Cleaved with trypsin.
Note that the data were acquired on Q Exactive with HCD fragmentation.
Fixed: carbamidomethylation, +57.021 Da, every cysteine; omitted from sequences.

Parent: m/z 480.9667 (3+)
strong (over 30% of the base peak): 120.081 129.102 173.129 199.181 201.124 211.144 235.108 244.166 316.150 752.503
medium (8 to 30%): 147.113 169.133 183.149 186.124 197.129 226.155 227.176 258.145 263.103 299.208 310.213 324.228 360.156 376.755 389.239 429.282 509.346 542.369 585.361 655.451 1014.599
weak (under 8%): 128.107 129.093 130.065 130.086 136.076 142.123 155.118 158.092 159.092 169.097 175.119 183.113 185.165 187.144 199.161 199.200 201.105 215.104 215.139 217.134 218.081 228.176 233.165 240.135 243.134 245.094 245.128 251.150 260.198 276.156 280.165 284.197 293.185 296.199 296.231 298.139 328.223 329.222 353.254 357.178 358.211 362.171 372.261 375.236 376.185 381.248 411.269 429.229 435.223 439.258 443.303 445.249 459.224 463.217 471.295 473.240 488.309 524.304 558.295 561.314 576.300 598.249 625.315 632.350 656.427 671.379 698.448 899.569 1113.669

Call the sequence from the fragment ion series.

From precursor m/z 480.9667 and charge 3+, the neutral mass comes to 1439.878 Da.

y ladder, read from the C-terminal end, beginning with water plus a proton (19.018):
y1 147.113: +128.095 = K
y2 244.166: +97.053 = P
y3 372.261: +128.095 = K
y4 429.282: +57.021 = G
y5 542.369: +113.087 = L/I
y6 655.451: +113.082 = L/I
y7 752.503: +97.052 = P
y8 899.569: +147.066 = F
y9 1014.599: +115.030 = D
y10 1113.669: +99.070 = V
Last y ion to MH+: 327.22 = an open gap

b series | from N-terminus | start H+ (1.007):
b2 227.176: +226.169 = a gap consistent with L/I + L/I
b3 328.223: +101.047 = T

Putting the steps together: <226.169>TVDFPLLGKPK. This is not a full sequence. L is written for L/I.

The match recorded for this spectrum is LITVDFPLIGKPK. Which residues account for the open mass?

226.169 = LI (calculated 226.168)
The whole peptide comes to 1439.875 Da, against 1439.878 measured.

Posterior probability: 99%
Matched peaks: 147.113 y(1) +K, 244.166 y(2) +P, 372.261 y(3) +K, 429.282 y(4) +G, 542.369 y(5) +I, 655.451 y(6) +L, 752.503 y(7) +P, 376.755 y(7) 2+, 899.569 y(8) +F, 1014.599 y(9) +D, 1113.669 y(10) +V, 227.176 b(2) +LI, 328.223 b(3) +T, 129.102 y(1)-H2O, 130.086 y(1)-NH3, 226.155 y(2)-H2O, 411.269 y(4)-H2O, 310.213 b(3)-H2O, 524.304 b(5)-H2O, 671.379 b(6)-H2O, 199.181 a(2), 284.197 int. LIG, 298.139 int. TVD-H2O, 299.208 int. IGK, 316.150 int. TVD, 324.228 int. PLI, 358.211 int. FPL, 360.156 int. DFP, 362.171 int. VDF, 381.248 int. PLIG, 459.224 int. VDFP, 463.217 int. TVDF, 471.295 int. FPLI, 473.240 int. DFPL, 509.346 int. PLIGK, 120.081 imm F
Apparently also in the isolation window: LHIM[+15.9949]NALAWLSR (3+), giving 175.119 y(1), 251.150 b(2), 375.236 y(3), 561.314 y(4), 625.315 b(5), 632.350 y(5)